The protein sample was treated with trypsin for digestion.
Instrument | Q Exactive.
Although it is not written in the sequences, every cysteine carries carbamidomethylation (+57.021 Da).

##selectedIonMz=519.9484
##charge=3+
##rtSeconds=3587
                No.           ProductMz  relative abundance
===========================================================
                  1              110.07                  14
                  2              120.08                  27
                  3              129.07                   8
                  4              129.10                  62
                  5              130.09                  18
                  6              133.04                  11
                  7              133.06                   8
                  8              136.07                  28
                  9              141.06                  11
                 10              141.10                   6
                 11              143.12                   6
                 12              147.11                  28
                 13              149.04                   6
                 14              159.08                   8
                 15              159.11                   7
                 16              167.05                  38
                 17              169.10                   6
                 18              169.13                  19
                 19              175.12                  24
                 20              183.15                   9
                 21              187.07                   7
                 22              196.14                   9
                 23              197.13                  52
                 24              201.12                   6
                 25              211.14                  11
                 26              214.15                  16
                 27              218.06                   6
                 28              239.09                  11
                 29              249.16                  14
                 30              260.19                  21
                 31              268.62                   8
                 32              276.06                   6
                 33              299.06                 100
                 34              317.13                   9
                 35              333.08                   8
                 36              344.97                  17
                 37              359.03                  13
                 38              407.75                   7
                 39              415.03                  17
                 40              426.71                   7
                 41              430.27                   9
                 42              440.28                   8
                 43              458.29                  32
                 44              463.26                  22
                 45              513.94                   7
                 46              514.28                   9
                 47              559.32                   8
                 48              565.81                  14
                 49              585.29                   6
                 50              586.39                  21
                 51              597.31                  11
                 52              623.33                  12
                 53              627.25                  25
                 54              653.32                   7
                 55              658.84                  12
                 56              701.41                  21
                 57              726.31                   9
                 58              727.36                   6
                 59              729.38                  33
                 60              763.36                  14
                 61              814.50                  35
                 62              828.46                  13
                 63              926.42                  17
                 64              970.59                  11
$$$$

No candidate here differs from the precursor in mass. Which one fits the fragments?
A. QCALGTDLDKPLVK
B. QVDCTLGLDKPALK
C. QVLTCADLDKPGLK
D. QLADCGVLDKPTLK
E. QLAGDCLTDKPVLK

Answer: D (QLADCGVLDKPTLK).

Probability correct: 99%
Peak annotations: y1-H2O at 129.10 | y1-NH3 at 130.09 | imm(C(cam)) at 133.04 | y1 at 147.11 | a2 at 214.15 | y2 at 260.19 | int. CGV at 317.13 | int. DCG at 333.08 | y7^2 at 407.75 | y4-H2O at 440.28 | y4 at 458.29 | prec-H2O^3 at 513.94 | prec-H2O^3 M+1 at 514.28 | y10^2 at 565.81 | y5 at 586.39 | y11^2 at 623.33 | b6-H2O at 627.25 | y12^2 at 658.84 | y6 at 701.41 | y7 at 814.50 | y9 at 970.59